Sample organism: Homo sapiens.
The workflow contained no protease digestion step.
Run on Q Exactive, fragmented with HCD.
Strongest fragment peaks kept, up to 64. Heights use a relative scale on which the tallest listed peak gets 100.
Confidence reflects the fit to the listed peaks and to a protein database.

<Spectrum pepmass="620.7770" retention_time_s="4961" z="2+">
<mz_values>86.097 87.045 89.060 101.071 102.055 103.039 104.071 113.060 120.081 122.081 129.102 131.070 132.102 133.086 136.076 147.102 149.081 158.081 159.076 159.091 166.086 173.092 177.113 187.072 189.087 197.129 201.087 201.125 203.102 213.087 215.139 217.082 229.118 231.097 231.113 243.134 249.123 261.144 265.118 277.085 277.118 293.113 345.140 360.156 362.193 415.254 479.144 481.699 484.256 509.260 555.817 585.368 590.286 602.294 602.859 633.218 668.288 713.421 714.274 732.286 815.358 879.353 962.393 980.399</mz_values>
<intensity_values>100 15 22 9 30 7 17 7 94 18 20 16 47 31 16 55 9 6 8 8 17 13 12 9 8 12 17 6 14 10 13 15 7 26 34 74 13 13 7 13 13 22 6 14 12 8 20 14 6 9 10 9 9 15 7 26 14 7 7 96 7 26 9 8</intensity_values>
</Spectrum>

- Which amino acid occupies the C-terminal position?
  Leucine or isoleucine, symbol L/I.

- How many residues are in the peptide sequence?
  Residue count: 11.

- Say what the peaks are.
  [(132.10, "y1 +L"), (261.14, "y2 +E"), (362.19, "y3 +T"), (509.26, "y4 +F"), (277.09, "b2 +M[Oxidation]E"), (479.14, "b4 +SD"), (633.22, "b6 +PG"), (732.29, "b7 +V"), (879.35, "b8 +F"), (980.40, "b9 +T"), (243.13, "y2-H2O"), (213.09, "b2-CH4SO"), (668.29, "b7-CH4SO"), (714.27, "b7-H2O"), (815.36, "b8-CH4SO"), (962.39, "b9-H2O"), (189.09, "ES-CO internal"), (203.10, "TE-CO internal"), (217.08, "ES internal"), (231.10, "TE internal"), (231.11, "FT-H2O internal"), (249.12, "FT internal"), (86.10, "Imm-L/I"), (102.06, "Imm-E"), (120.08, "Imm-F")]

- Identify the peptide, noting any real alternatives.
  1) M[Oxidation]ESDPGVFTEL, 99%